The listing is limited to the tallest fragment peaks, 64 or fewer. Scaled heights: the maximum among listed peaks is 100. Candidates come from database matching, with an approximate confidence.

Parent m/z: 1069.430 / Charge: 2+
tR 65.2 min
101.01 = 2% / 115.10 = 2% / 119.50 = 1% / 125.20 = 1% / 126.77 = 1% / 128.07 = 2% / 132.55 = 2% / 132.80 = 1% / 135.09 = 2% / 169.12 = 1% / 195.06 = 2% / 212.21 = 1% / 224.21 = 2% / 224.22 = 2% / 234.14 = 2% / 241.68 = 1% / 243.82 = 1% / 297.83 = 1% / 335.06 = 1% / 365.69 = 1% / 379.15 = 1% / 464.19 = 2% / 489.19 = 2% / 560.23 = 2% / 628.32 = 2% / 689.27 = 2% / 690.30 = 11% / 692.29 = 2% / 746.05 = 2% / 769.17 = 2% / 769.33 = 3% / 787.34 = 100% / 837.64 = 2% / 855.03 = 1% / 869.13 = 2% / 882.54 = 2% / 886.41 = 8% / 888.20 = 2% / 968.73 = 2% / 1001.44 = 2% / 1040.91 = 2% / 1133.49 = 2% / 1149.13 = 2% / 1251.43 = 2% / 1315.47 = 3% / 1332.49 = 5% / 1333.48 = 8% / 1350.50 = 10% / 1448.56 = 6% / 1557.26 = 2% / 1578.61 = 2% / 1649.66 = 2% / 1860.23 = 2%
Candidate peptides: {"GSSEQAESDNMDVPPEDDSK as its M+1 isotope": "90%"}
Modified residues: none; Chemical formula: C83H129N23O41S; Monoisotopic mass: 2135.8437 Da; Organism: Homo sapiens; Residues the ladder does not order: G1-Q5, S8-M11, P15-E16, S19-K20
Ion assignments: y2 = 234.14 | y4 = 464.19 | b5 = 489.19 | b6 = 560.23 | b7 = 689.27 | y6 = 690.30 | y7-H2O = 769.33 | y7 = 787.34 | y8 = 886.41 | y9 = 1001.44 | b12 = 1251.43 | b13-H2O = 1332.49 | b13-NH3 = 1333.48 | b13 = 1350.50 | y13 = 1448.56

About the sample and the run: Taxonomy: Homo sapiens. Sample details: material: cells; strain: 143B.TK- and its rho0 derivative (mixed); method: SILAC labelling, Q Exactive; silac mix: rho0 cells versus parental 143B.TK- cells; fraction: pH 3. Protein cleavage by trypsin. The technique used to fragment the peptides was HCD.